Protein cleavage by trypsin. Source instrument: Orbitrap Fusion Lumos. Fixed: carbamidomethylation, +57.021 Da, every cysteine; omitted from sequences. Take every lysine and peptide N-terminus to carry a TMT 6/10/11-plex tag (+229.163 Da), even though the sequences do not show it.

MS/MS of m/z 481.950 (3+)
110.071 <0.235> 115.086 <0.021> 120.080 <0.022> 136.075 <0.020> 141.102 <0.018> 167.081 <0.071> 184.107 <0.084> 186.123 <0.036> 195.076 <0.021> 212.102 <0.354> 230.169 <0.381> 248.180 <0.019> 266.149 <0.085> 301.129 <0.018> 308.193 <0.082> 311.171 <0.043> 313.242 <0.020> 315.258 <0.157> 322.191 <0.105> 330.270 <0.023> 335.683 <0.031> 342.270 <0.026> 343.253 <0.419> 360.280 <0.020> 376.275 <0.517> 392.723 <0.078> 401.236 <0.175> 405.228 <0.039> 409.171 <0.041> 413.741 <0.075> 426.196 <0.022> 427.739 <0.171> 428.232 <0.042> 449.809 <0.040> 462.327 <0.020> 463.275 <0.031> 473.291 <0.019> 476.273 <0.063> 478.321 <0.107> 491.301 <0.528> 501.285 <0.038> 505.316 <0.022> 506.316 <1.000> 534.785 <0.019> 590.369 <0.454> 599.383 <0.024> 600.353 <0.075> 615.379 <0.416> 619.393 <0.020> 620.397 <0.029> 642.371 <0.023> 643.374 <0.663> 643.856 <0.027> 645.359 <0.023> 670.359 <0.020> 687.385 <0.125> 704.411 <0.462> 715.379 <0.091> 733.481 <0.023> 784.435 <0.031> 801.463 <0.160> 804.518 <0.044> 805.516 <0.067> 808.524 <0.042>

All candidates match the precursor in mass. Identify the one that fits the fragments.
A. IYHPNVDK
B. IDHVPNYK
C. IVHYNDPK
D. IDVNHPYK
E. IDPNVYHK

Best fit: A

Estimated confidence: 99%
Identified fragments: y1 +K = 376.275, y2 +D = 491.301, y3 +V = 590.369, y4 +N = 704.411, y5 +P = 801.463, y5^2 = 401.236, b1 +I = 343.253, b2 +Y = 506.316, b3 +H = 643.374, b3^2 = 322.191, b5^2 +PN = 427.739, b7^2 +VD = 534.785, y2-18 = 473.291, y4-17 = 687.385, y5-17 = 784.435, y5-17^2 = 392.723, a1 = 315.258, a2 = 478.321, a3 = 615.379, precursor-17^3 = 476.273, int(PN-28) = 184.107, int(PN) = 212.102, int(YH) = 301.129, int(PNV) = 311.171, int(PNVD) = 426.196, H immonium = 110.071, Y immonium = 136.075, cleaved tag = 230.169